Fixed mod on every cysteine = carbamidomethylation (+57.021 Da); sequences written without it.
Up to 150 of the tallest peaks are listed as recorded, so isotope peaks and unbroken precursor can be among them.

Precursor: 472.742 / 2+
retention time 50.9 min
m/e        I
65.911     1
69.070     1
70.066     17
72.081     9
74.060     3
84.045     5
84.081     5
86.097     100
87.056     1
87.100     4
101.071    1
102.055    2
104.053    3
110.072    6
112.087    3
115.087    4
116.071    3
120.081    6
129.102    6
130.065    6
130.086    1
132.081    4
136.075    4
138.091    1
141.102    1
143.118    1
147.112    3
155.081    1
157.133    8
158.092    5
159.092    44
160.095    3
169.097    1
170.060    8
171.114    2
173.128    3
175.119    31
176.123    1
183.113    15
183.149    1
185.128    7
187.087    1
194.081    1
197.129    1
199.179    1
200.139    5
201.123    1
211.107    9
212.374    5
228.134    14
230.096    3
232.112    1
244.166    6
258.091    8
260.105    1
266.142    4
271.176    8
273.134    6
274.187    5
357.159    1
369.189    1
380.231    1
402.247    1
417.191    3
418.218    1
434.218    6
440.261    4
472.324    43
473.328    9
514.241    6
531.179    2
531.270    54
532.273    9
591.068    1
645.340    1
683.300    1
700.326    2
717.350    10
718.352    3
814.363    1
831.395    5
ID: LNWPCVR (confidence 0.99)
Mods: only the fixed ones | Theoretical neutral mass: 943.4698 Da | Intensity explained: 64% | Bonds covered: 6 of 6
What each peak is: 70.07 [imm. P]; 72.08 [imm. V]; 86.10 [imm. L/I]; 87.06 [imm. N]; 87.10 [imm. L/I isotope]; 112.09 [imm. R-NH3]; 158.09 [y1-NH3]; 159.09 [imm. W]; 160.10 [imm. W isotope]; 175.12 [y1]; 176.12 [y1 isotope]; 200.14 [a2]; 211.11 [b2-NH3]; 228.13 [b2]; 230.10 [internal PC-CO]; 232.11 [internal CV-CO]; 258.09 [internal PC]; 260.11 [internal CV]; 266.14 [y4++]; 274.19 [y2]; 357.16 [internal PCV]; 417.19 [y3-NH3]; 434.22 [y3]; 514.24 [y4-NH3]; 531.27 [y4]; 532.27 [y4 isotope]; 700.33 [y5-NH3]; 717.35 [y5]; 718.35 [y5 isotope]; 814.36 [y6-NH3]; 831.40 [y6]

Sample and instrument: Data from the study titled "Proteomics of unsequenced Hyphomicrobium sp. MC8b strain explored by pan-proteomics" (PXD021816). Taxonomy: Hyphomicrobium sp. MC8b. Sample details: strain: MC8b; material: cells; medium: mineral minimal medium; time: exponential phase; genome: PRJEB40967. Proteins were subjected to digestion with trypsin. Tandem mass spectra were obtained on Q Exactive HF.